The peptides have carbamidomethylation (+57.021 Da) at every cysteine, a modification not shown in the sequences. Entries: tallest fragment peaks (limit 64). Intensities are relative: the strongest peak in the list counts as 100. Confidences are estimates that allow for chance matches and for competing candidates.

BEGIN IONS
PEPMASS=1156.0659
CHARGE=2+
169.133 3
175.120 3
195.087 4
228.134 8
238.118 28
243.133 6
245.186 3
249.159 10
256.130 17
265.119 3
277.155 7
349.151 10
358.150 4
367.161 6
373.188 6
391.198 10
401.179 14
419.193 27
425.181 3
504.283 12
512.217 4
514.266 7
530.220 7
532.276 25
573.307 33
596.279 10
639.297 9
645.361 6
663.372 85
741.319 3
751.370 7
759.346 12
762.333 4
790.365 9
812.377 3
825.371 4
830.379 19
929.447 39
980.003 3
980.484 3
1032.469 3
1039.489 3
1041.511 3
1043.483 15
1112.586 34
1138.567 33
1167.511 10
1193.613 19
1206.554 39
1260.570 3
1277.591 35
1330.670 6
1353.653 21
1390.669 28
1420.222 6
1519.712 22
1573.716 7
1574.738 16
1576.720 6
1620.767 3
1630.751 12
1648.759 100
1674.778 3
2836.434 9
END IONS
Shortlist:
1. HTGSNVYAVNYALEEPGTYIL | firm
Molecular formula: C105H155N25O34
Monoisotopic mass: 2310.1168 Da
Precursor mass error: +0.2 ppm
Backbone bonds with an ion: 11 of 20
Source protein: Calponin-homology (CH) domain-containing protein (NEMVEDRAFT_v1g239614, A7RNL3)
Taxon: Nematostella vectensis
Measured neutral mass: 2310.117 Da
Specificity: one end was not made by the enzyme
Assignments:
1648.759 → b15
663.372 → y6
929.447 → b9
1206.554 → b11
1277.591 → b12
1390.669 → b13
238.118 → int. PGT-H2O
419.193 → int. PGTY
532.276 → int. PGTYI
1519.712 → b14
830.379 → b8
256.130 → int. PGT
1043.483 → b10
759.346 → b7
1630.751 → b15-H2O
249.159 → int. YI-CO
349.151 → int. NYA
596.279 → b6
639.297 → b12²⁺
277.155 → int. YI
645.361 → y6-H2O
243.133 → int. LE
1620.767 → a15
265.119 → int. TY
1260.570 → b12-NH3
245.186 → y2

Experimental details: Sample from Nematostella vectensis. Proteins were subjected to digestion with trypsin. MS/MS acquired on Q Exactive. Fragments with a clear isotope pattern were recalculated as singly charged ions.